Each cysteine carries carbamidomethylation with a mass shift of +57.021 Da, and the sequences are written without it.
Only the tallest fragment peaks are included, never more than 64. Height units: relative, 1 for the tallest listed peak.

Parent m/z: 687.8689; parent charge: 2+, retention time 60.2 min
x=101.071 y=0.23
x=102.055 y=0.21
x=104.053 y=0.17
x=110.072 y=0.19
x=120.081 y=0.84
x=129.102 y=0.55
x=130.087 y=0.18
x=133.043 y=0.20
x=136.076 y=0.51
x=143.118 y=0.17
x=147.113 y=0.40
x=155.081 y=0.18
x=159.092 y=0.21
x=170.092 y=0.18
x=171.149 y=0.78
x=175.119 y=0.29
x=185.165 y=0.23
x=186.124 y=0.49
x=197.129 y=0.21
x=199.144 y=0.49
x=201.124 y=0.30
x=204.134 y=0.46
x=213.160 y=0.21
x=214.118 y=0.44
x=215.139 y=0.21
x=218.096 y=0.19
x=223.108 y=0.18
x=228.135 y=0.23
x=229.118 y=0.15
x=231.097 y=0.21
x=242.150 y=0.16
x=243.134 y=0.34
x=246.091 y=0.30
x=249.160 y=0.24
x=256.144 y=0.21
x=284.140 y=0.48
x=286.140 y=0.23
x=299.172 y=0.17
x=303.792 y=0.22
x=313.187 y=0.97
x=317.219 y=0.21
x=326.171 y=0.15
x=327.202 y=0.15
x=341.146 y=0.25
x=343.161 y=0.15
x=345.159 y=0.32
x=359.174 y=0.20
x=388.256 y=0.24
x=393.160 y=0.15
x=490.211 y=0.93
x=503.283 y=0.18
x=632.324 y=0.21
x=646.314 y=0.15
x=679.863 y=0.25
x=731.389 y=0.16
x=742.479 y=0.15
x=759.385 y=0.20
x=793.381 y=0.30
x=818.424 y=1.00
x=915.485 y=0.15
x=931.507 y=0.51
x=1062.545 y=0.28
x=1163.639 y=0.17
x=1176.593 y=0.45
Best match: VVNMLSVEDALGK (prob. 99%)
Elemental formula: C59H103N15O20S
Theoretical neutral mass: 1373.7225 Da
Intensity explained: 44%
Measured neutral mass: 1373.723 Da
Order not fixed by the main ion series: none
Ion assignments:
immonium E	102.055
immonium M	104.053
y1-18	129.102
y1-17	130.087
y1	147.113
a2	171.149
y2-18	186.124
b2	199.144
y2	204.134
internal ALG	242.150
b3	313.187
y3	317.219
internal VNM	345.159
internal NML	359.174
y4	388.256
y5	503.283
y6	632.324
y7	731.389
y8	818.424
y9	931.507
y10	1062.545
y11	1176.593

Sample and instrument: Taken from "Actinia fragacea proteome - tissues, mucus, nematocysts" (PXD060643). The sample analysed here came from Actinia fragacea. Sample details: extract: SDT buffer protein extract, trypsin digest. Proteolysis: trypsin. The instrument in this experiment was Q Exactive HF; ions were fragmented by HCD.